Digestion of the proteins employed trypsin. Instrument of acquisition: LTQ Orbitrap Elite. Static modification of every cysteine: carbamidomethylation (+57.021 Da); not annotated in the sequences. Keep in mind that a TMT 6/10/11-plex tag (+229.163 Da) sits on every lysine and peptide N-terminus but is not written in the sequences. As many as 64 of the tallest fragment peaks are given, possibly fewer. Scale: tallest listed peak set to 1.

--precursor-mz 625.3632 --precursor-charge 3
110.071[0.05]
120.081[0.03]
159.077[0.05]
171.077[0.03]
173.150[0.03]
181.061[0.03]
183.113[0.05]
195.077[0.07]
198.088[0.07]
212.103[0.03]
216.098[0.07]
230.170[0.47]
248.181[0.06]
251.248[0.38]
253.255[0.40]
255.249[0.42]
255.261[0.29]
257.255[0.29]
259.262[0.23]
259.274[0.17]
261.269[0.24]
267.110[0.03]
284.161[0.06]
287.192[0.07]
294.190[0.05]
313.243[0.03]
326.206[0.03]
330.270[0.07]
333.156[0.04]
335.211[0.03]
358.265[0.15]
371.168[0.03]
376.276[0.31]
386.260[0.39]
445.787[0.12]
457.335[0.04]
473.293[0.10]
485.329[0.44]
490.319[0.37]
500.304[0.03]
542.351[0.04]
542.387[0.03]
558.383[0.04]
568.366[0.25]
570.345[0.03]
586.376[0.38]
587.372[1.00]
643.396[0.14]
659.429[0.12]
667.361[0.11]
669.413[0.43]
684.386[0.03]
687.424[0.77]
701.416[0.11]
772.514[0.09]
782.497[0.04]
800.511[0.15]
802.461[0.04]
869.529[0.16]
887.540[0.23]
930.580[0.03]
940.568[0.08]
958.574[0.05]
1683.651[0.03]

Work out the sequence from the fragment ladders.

Since the precursor at m/z 625.3632 has charge 3+, its neutral mass is 1873.068 Da.

Take water plus a proton (19.018) as the start and read the y series from the C-terminus:
y1 376.276: +357.258 = K(+229.16)
y2 490.319: +114.043 = N
y3 587.372: +97.053 = P
y4 701.416: +114.044 = N
y5 802.461: +101.045 = T
Gap from the last y ion to MH+: 1071.61 = a gap that this step does not resolve

From the N-terminus, the b series, with one proton (1.007) as its origin:
b1 287.192: +286.185 = G with the terminal +229.16
b2 386.260: +99.068 = V
b3 485.329: +99.069 = V
b4 586.376: +101.047 = T
b5 687.424: +101.048 = T
b6 800.511: +113.087 = L/I
b7 887.540: +87.029 = S
b8 958.574: +71.034 = A

Across the two ladders, b 958.574 to the complement of y 802.461: 114.05 = N

The peptide that matches is GVVTTISANTNPNK, with a calculated mass of 1873.067 Da. Telling L from I takes more than these masses.

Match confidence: confident
Ion assignments: internal-SA (159.077), internal-NT-H2O (198.088), internal-NP (212.103), internal-NT (216.098), tag ion (230.170), b1 (287.192), y3++ (294.190), a2 (358.265), y1 (376.276), b2 (386.260), a3 (457.335), y2-NH3 (473.293), b3 (485.329), y2 (490.319), a4 (558.383), b4-H2O (568.366), y3-NH3 (570.345), b4 (586.376), y3 (587.372), a5 (659.429), b5-H2O (669.413), y4-NH3 (684.386), b5 (687.424), y4 (701.416), a6 (772.514), b6-H2O (782.497), b6 (800.511), y5 (802.461), b7-H2O (869.529), b7 (887.540), a8 (930.580), b8-H2O (940.568), b8 (958.574)